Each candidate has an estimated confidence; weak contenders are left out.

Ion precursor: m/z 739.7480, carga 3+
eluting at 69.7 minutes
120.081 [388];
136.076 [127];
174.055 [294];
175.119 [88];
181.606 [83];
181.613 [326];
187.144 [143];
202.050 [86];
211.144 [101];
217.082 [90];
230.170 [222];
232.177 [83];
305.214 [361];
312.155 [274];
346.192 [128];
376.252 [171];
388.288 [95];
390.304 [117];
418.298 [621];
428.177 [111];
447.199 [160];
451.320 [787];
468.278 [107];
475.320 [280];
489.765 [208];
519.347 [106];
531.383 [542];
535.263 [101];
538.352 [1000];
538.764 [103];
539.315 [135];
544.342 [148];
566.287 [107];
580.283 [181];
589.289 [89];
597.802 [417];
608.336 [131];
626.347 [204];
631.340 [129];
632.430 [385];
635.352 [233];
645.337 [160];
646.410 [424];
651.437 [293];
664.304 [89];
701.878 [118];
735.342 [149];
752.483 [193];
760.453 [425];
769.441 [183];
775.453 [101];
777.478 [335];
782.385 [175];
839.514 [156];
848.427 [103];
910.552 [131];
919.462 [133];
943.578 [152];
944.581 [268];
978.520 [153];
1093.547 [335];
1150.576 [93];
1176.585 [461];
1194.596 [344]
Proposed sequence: [TMTpro]-LLDNW[Dioxidation]DTLASTLSK[TMTpro] (high)
Share of listed intensity explained: 45%; Bond coverage: 13 of 13; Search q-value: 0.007; Organism: Bos taurus; Precursor neutral mass: 2216.222 Da; Order taken from the database: none
Peak labels:
* 451.320 = y1
* 538.352 = y2
* 651.437 = y3
* 752.483 = y4
* 839.514 = y5
* 910.552 = y6
* 418.298 = b1
* 531.383 = b2
* 646.410 = b3
* 760.453 = b4
* 978.520 = b5
* 1093.547 = b6
* 1194.596 = b7
* 1176.585 = b7-H2O
* 390.304 = a1
* 217.082 = internal DT
* 305.214 = tag ion

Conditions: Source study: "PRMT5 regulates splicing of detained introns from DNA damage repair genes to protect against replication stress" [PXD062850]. The material is from Homo sapiens. The sample: material: Merkel cell carcinoma cells. Digest: trypsin. Note that the data were acquired on Orbitrap Eclipse with HCD fragmentation.